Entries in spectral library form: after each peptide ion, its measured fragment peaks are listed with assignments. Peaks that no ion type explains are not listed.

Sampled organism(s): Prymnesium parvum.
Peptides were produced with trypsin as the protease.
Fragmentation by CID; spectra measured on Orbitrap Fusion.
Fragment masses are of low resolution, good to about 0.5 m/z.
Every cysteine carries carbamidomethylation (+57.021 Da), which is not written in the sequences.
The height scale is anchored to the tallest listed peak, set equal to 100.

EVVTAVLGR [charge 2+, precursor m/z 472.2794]
715.49, 36 y7
712.47, 8 b7
616.37, 35 y6
581.31, 68 b6-H2O
515.46, 36 y5
500.22, 11 b5
482.17, 21 b5-H2O
463.27, 82 prec-H2O^2
444.27, 48 y4
411.21, 17 b4-H2O
345.24, 100 y3
328.15, 7 b3
310.12, 11 b3-H2O
232.14, 57 y2
229.14, 14 b2
211.16, 9 b2-H2O
201.18, 18 a2
175.10, 8 y1
Match confidence: 99%